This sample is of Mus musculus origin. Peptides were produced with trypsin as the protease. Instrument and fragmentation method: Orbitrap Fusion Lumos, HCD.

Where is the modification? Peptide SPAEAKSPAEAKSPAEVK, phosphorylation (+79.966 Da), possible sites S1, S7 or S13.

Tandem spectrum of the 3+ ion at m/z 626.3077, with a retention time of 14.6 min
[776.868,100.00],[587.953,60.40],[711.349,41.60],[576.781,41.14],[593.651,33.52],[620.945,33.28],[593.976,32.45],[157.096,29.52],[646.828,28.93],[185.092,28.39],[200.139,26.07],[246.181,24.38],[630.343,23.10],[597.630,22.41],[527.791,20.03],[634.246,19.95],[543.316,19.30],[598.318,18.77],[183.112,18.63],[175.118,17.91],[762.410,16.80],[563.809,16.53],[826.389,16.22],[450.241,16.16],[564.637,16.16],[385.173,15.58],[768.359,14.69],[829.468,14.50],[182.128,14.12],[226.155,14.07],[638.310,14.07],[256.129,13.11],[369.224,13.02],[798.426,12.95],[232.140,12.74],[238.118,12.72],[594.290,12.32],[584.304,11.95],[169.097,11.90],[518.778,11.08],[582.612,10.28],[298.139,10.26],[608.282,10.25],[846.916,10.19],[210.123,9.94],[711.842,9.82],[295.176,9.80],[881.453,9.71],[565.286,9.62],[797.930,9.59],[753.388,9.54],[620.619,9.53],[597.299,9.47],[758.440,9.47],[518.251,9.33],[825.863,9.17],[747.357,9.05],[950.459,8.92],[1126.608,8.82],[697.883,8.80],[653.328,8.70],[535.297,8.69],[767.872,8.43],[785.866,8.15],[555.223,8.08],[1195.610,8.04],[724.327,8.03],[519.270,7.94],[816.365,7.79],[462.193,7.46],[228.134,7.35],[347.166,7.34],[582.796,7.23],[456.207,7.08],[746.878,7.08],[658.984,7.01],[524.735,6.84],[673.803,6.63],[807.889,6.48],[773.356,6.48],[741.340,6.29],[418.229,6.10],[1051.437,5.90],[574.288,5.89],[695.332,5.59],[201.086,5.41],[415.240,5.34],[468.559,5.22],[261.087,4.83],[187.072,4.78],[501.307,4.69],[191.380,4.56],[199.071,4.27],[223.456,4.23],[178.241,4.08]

The site is S7: SPAEAKS[Phospho]PAEAKSPAEVK. Localization to S7 is in line with b2 at 185.092, b4 at 385.173 and y13++ at 711.349; localization to S1 is not. Compatible with y11++ at 563.809, y6 at 630.343 and y8 at 829.468: S7. Not compatible: S13.

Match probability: 0.99
Annotated peaks:
711.35	y13++
593.65	prec-H3PO4+++
157.10	a2
185.09	b2
246.18	y2
630.34	y6
543.32	y5
598.32	y12-H3PO4++
762.41	y15-H3PO4++
563.81	y11++
385.17	b4
829.47	y8
638.31	y12-H2O++
256.13	b3
798.43	y16-H3PO4++ iso1
238.12	b3-H2O
584.30	b6
298.14	internal PAE
846.92	y16++
797.93	y16-H3PO4++
620.62	prec-NH3+++
597.30	y17+++
758.44	y7
950.46	b10-H3PO4
1126.61	y11
697.88	y14-H3PO4++
653.33	b7-H3PO4
1195.61	y12-H3PO4
816.37	b16++
228.13	a3
456.21	b5
746.88	y14++
415.24	y8++